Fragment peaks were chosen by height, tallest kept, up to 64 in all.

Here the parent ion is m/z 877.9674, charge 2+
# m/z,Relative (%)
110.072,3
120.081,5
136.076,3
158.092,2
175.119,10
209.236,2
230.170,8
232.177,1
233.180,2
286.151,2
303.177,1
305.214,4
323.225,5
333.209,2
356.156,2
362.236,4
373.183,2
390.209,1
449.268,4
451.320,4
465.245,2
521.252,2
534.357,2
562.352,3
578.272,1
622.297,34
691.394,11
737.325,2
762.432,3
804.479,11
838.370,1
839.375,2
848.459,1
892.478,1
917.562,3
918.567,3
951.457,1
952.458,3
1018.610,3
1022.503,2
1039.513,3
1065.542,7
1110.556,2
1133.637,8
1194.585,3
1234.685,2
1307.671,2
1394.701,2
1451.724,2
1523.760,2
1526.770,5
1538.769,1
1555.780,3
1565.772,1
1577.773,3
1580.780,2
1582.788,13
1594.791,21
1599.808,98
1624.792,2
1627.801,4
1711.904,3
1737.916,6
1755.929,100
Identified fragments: 175.119: y1, 303.177: y2, 390.209: y3, 521.252: y4, 622.297: y5, 737.325: y6, 838.370: y7, 951.457: y8, 362.236: b1, 449.268: b2, 562.352: b3, 691.394: b4, 804.479: b5, 917.562: b6, 1018.610: b7, 1133.637: b8, 1234.685: b9, 158.092: y1-NH3, 286.151: y2-NH3, 373.183: y3-NH3, 534.357: a3, 305.214: cleaved tag, 918.567: b6 M+1
Shortlist:
  [TMTpro]-GSLELLTDTMSQR [almost certain, 99%]
Mass error: -0.1 ppm | Explained intensity: 26% | Bonds covered: 12 of 12 | Protein match: Supervillin isoform X1 (SVIL, A0A9F5IXR4) | Protein positions: 400-412 | Organism: Python bivittatus | Measured neutral mass: 1753.920 Da | Order not fixed by the main ion series: none

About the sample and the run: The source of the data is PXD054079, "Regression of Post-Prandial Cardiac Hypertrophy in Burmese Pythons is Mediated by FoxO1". Taxonomy: Python bivittatus. The sample: material: heart ventricle tissue; mixed: pooled feeding timepoints (TMT multiplex). Digestion: trypsin. MS instrument: Q Exactive HF-X. Fragment peaks have been charge-reduced to 1+ wherever their charge could be determined.